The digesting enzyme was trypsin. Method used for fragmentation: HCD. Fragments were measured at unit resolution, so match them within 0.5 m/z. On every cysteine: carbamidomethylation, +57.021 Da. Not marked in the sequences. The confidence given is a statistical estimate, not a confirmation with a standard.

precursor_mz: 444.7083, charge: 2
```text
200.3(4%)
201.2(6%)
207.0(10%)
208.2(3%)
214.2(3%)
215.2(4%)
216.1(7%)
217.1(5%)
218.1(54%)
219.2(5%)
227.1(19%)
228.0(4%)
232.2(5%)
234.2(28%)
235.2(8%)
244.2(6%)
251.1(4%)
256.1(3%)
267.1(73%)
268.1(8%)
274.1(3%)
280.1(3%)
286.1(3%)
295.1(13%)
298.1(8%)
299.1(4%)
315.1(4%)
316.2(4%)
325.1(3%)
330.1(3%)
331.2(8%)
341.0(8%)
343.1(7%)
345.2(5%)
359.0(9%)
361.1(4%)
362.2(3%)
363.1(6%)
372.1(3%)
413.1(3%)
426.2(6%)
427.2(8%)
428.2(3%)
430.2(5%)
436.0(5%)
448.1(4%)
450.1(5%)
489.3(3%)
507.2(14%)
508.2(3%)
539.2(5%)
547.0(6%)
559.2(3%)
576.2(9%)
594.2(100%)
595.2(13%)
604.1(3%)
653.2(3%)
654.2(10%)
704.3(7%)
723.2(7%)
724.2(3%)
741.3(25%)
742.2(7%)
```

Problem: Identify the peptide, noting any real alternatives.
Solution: FFSGSESK
Certainty: near certain

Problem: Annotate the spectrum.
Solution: 234.2 y2+; 363.1 y3+; 450.1 y4+; 507.2 y5+; 594.2 y6+; 741.3 y7+; 295.1 b2+; 216.1 y2-H2O+; 345.2 y3-H2O+; 576.2 y6-H2O+; 267.1 a2+; 595.2 y6+ iso1

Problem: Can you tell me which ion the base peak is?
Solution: At m/z 594.2: y6+, corresponding to the last 6 residues (SGSESK), charge 1+.

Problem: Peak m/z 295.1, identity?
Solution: That peak, m/z 295.1, is b2+: the first 2 residues (FF), charge 1+.